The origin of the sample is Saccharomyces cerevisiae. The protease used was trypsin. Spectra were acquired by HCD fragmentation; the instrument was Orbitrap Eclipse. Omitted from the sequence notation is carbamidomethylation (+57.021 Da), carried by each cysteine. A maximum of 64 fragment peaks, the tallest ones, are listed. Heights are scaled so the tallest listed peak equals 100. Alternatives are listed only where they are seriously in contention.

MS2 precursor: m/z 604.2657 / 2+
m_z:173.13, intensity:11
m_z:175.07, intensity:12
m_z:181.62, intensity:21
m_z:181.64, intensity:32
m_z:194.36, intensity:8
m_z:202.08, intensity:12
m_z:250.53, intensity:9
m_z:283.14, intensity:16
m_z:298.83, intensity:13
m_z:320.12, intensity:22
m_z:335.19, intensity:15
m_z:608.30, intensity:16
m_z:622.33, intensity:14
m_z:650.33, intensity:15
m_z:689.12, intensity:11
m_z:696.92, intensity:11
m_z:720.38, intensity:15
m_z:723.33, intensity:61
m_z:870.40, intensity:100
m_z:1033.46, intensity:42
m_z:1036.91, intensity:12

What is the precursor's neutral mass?
With 1.00728 as the proton mass, (m/z − 1.00728) × 2 = 1206.517 Da.

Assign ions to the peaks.
335.19 [y3 +STK], 608.30 [y5 +SW], 723.33 [y6 +D], 870.40 [y7 +F], 1033.46 [y8 +Y], 175.07 [b2 +SS], 320.12 [b3-H2O]

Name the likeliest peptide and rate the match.
SSYFDSWSTK
Reliability: secure

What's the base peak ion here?
Identity of m/z 870.40: y7 - the last 7 residues (FDSWSTK), charge 1+.

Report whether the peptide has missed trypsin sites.
No site was missed.

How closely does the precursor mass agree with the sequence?
Against the calculated m/z of 604.2669, the error is -2.0 ppm.